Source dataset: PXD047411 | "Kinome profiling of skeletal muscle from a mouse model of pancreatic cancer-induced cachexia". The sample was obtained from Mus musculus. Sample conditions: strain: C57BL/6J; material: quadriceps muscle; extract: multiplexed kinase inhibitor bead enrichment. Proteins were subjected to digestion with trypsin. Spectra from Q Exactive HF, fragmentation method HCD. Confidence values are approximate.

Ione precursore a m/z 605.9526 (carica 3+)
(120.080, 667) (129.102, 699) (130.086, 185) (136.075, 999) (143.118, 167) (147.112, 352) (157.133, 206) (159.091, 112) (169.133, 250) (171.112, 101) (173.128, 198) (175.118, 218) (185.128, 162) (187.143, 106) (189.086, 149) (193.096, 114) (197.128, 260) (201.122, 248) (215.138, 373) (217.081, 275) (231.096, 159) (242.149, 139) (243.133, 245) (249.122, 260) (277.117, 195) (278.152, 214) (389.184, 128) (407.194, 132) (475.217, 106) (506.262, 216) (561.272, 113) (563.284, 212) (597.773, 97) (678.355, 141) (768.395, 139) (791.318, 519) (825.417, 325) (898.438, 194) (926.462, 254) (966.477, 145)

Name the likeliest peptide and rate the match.
PVYDGGSDVTGYVVEMK
Confidence: 99%

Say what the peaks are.
- 129.102: y1-H2O
- 130.086: y1-NH3
- 136.075: Y immonium
- 147.112: y1
- 169.133: a2
- 173.128: int. VT-CO
- 197.128: b2
- 201.122: int. VT
- 278.152: y2
- 389.184: y3-H2O
- 407.194: y3
- 475.217: b4
- 506.262: y4
- 768.395: y6
- 791.318: b8
- 825.417: y7
- 926.462: y8